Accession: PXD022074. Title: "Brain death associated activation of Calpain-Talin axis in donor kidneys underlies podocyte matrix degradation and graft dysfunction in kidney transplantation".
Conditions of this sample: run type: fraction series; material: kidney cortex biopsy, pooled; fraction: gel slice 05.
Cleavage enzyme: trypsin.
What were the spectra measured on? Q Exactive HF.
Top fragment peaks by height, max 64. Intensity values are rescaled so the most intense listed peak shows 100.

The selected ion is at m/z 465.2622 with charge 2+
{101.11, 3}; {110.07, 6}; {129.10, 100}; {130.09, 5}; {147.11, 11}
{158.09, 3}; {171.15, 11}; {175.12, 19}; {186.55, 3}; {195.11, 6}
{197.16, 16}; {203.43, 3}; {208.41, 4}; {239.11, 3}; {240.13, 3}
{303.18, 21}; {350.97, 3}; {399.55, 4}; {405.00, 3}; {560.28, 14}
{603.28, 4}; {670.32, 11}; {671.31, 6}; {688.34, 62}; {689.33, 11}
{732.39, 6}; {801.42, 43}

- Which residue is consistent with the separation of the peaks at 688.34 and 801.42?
  The gap is 113.08, which matches leucine or isoleucine (L/I), residue mass 113.08.

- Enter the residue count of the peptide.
  Number of residues: 7.

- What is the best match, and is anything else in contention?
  {"KIQQEQR": "probable, 95%"}

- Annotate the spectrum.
  101.11 is a1, 158.09 is y1-NH3, 175.12 is y1, 303.18 is y2, 560.28 is y4, 670.32 is y5-H2O, 671.31 is y5-NH3, 688.34 is y5, 801.42 is y6

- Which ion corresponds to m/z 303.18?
  Ion: y2. m/z: 303.18. Corresponds to the last 2 residues (QR), charge 1+.

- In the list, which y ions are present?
  y1, y2, y4, y5 and y6.